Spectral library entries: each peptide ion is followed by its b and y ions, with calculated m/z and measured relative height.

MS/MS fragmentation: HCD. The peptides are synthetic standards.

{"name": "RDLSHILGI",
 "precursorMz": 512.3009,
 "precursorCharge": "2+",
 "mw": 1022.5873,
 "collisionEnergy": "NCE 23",
 "ms2": [[132.102,3,"y1"],[189.123,6,"y2"],[272.135,1,"b2"],[302.207,22,"y3"],[305.159,28,"b5²⁺"],[361.701,82,"b6²⁺"],[385.219,1,"b3"],[415.292,4,"y4"],[418.243,100,"b7²⁺"],[446.754,47,"b8²⁺"],[472.251,2,"b4"],[552.350,1,"y5"],[609.310,32,"b5"],[722.394,39,"b6"],[835.478,4,"b7"],[892.500,2,"b8"]]}

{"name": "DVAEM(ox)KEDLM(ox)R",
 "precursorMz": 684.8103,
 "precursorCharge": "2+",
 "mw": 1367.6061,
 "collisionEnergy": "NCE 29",
 "ms2": [[175.119,12,"y1"],[215.103,46,"b2"],[286.140,32,"b3"],[322.154,6,"y2"],[415.182,21,"b4"],[435.238,34,"y3"],[477.723,25,"y7²⁺"],[542.244,21,"y8²⁺"],[550.265,16,"y4"],[562.218,6,"b5"],[577.763,100,"y9²⁺"],[627.297,36,"y10²⁺"],[679.308,41,"y5"],[807.403,28,"y6"],[934.382,20,"b8"],[954.438,28,"y7"],[1083.481,14,"y8"],[1154.518,6,"y9"]]}

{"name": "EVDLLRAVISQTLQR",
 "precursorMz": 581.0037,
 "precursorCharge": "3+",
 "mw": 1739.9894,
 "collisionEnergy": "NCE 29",
 "ms2": [[175.119,5,"y1"],[208.634,1,"y3²⁺"],[229.118,7,"b2"],[259.158,2,"y4²⁺"],[303.178,7,"y2"],[323.188,1,"y5²⁺"],[344.145,2,"b3"],[366.704,4,"y6²⁺"],[399.229,2,"b7²⁺"],[416.262,14,"y3"],[423.246,2,"y7²⁺"],[448.764,2,"b8²⁺"],[517.309,33,"y4"],[548.822,1,"b10²⁺"],[570.313,1,"b5"],[586.349,13,"y10²⁺"],[642.891,21,"y11²⁺"],[645.368,20,"y5"],[699.433,15,"y12²⁺"],[726.414,1,"b6"],[732.400,59,"y6"],[756.946,100,"y13²⁺"],[797.452,6,"b7"],[806.481,4,"y14²⁺"],[845.484,28,"y7"],[896.520,11,"b8"],[944.552,1,"y8"],[1009.604,6,"b9"],[1015.589,1,"y9"],[1096.636,1,"b10"],[1224.695,1,"b11"]]}

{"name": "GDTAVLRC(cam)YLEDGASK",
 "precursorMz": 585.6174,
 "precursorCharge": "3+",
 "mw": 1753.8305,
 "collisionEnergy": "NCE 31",
 "ms2": [[147.113,9,"y1"],[173.056,10,"b2"],[234.145,14,"y2"],[274.103,11,"b3"],[305.182,4,"y3"],[345.140,7,"b4"],[360.182,1,"y7²⁺"],[362.203,21,"y4"],[444.209,4,"b5"],[477.230,13,"y5"],[599.780,18,"y10²⁺"],[606.273,21,"y6"],[656.322,62,"y11²⁺"],[705.856,100,"y12²⁺"],[713.394,1,"b7"],[719.357,15,"y7"],[741.375,65,"y13²⁺"],[791.898,29,"y14²⁺"],[873.425,1,"b8"],[882.420,2,"y8"],[1036.488,4,"b9"],[1042.451,3,"y9"]]}

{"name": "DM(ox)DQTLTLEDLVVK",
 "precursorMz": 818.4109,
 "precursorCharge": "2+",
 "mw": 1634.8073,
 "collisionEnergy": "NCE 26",
 "ms2": [[147.113,12,"y1"],[246.181,22,"y2"],[263.070,43,"b2"],[345.250,13,"y3"],[378.097,23,"b3"],[458.334,10,"y4"],[506.155,24,"b4"],[573.361,15,"y5"],[607.203,26,"b5"],[687.380,1,"y12²⁺"],[702.403,30,"y6"],[720.287,13,"b6"],[760.897,1,"y13²⁺"],[815.487,39,"y7"],[821.335,9,"b7"],[916.535,100,"y8"],[934.419,4,"b8"],[1029.619,57,"y9"],[1063.461,1,"b9"],[1130.667,57,"y10"],[1178.488,2,"b10"],[1258.725,11,"y11"],[1291.572,3,"b11"],[1373.752,30,"y12"],[1390.641,2,"b12"]]}

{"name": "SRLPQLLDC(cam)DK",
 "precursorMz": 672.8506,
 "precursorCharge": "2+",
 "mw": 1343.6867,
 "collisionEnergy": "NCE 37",
 "ms2": [[147.113,44,"y1"],[244.140,37,"b2"],[262.140,46,"y2"],[291.672,9,"b5²⁺"],[348.214,7,"b6²⁺"],[357.224,26,"b3"],[404.756,2,"b7²⁺"],[422.170,67,"y3"],[454.277,3,"b4"],[494.742,6,"y8²⁺"],[537.197,41,"y4"],[582.336,57,"b5"],[650.281,20,"y5"],[695.420,56,"b6"],[763.365,14,"y6"],[808.504,28,"b7"],[891.424,2,"y7"],[923.531,100,"b8"],[988.477,16,"y8"],[1083.562,7,"b9"],[1101.561,6,"y9"],[1198.589,26,"b10"]]}

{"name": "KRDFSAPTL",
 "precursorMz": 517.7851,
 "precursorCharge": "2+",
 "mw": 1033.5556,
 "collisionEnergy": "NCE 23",
 "ms2": [[132.102,6,"y1"],[233.150,4,"y2"],[285.203,2,"b2"],[330.202,78,"y3"],[353.188,3,"b6²⁺"],[400.230,5,"b3"],[401.239,6,"y4"],[401.714,38,"b7²⁺"],[452.238,99,"b8²⁺"],[547.299,3,"b4"],[634.331,7,"b5"],[635.340,4,"y6"],[705.368,100,"b6"],[802.421,1,"b7"],[903.468,8,"b8"],[906.468,2,"y8"]]}

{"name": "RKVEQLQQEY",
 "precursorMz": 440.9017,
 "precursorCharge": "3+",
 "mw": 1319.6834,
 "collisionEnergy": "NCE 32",
 "ms2": [[182.081,100,"y1"],[257.161,3,"b4²⁺"],[285.203,4,"b2"],[321.190,11,"b5²⁺"],[377.732,38,"b6²⁺"],[384.272,7,"b3"],[441.761,26,"b7²⁺"],[505.791,11,"b8²⁺"],[513.314,17,"b4"],[570.312,4,"b9²⁺"],[641.373,42,"b5"],[754.457,29,"b6"],[882.516,25,"b7"]]}

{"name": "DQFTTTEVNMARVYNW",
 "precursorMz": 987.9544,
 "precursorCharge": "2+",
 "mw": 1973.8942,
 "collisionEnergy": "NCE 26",
 "ms2": [[205.097,10,"y1"],[244.093,100,"b2"],[319.140,53,"y2"],[391.161,45,"b3"],[482.203,12,"y3"],[492.209,28,"b4"],[581.272,7,"y4"],[593.257,4,"b5"],[694.304,3,"b6"],[697.822,9,"b12²⁺"],[737.373,29,"y5"],[747.356,7,"b13²⁺"],[808.410,33,"y6"],[823.347,12,"b7"],[866.412,5,"y14²⁺"],[885.909,4,"b15²⁺"],[922.415,12,"b8"],[939.451,22,"y7"],[1036.458,5,"b9"],[1053.493,72,"y8"],[1152.562,47,"y9"],[1167.499,6,"b10"],[1281.604,34,"y10"],[1382.652,30,"y11"],[1394.637,11,"b12"],[1483.700,19,"y12"],[1493.705,9,"b13"],[1584.748,7,"y13"],[1656.769,6,"b14"]]}

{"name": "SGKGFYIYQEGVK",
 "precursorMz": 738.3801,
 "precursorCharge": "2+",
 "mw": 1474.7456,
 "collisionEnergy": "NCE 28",
 "ms2": [[147.113,17,"y1"],[246.181,2,"y2"],[273.156,27,"b3"],[303.203,22,"y3"],[330.177,30,"b4"],[432.245,14,"y4"],[477.246,39,"b5"],[560.304,16,"y5"],[640.309,25,"b6"],[666.353,49,"y11²⁺"],[694.864,12,"y12²⁺"],[723.367,54,"y6"],[753.393,21,"b7"],[836.451,43,"y7"],[916.456,10,"b8"],[999.515,79,"y8"],[1044.515,3,"b9"],[1146.583,33,"y9"],[1173.557,7,"b10"],[1203.604,100,"y10"],[1230.579,7,"b11"],[1329.647,9,"b12"]]}

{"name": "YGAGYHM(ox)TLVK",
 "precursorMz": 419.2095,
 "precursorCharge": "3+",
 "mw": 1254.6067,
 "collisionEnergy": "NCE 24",
 "ms2": [[147.113,13,"y1"],[221.092,11,"b2"],[246.181,5,"y2"],[292.129,1,"b3"],[304.178,1,"y5²⁺"],[325.140,1,"b6²⁺"],[349.151,1,"b4"],[359.265,1,"y3"],[372.707,7,"y6²⁺"],[398.658,1,"b7²⁺"],[449.182,1,"b8²⁺"],[454.239,4,"y7²⁺"],[460.313,2,"y4"],[482.750,18,"y8²⁺"],[505.724,1,"b9²⁺"],[512.214,1,"b5"],[518.268,23,"y9²⁺"],[546.779,100,"y10²⁺"],[607.348,5,"y5"],[649.273,1,"b6"],[744.407,7,"y6"],[897.356,1,"b8"],[907.471,1,"y7"],[964.492,2,"y8"],[1010.440,1,"b9"]]}

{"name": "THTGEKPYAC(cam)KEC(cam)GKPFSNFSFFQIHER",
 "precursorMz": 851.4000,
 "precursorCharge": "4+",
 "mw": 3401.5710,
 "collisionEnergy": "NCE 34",
 "ms2": [[175.119,22,"y1"],[239.114,100,"b2"],[304.162,8,"y2"],[340.162,15,"b3"],[415.219,4,"y6²⁺"],[441.220,28,"y3"],[442.219,5,"y10³⁺"],[457.722,3,"b8²⁺"],[488.754,3,"y7²⁺"],[526.226,5,"b5"],[532.270,4,"y8²⁺"],[554.305,22,"y4"],[637.303,4,"b11²⁺"],[654.321,6,"b6"],[682.363,24,"y5"],[706.341,4,"y11²⁺"],[828.402,13,"y13²⁺"],[829.432,42,"y6"],[874.398,6,"b15²⁺"],[892.449,4,"y14²⁺"],[976.500,27,"y7"],[1000.975,4,"y16²⁺"],[1063.532,43,"y8"],[1210.600,12,"y9"],[1324.643,8,"y10"],[1375.136,7,"y22²⁺"],[1411.675,11,"y11"],[1655.797,13,"y13"]]}

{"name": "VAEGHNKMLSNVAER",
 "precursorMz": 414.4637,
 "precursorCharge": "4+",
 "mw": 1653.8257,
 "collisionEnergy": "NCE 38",
 "ms2": [[171.113,16,"b2"],[175.119,76,"y1"],[304.162,27,"y2"],[338.175,2,"y6²⁺"],[375.199,100,"y3"],[474.267,32,"y4"],[494.236,2,"b5"],[494.245,2,"b14³⁺"],[588.310,15,"y5"],[608.279,4,"b6"],[675.342,23,"y6"],[676.343,6,"b13²⁺"],[736.374,2,"b7"],[788.426,8,"y7"],[867.414,1,"b8"],[919.467,7,"y8"],[1047.562,1,"y9"],[1161.604,2,"y10"]]}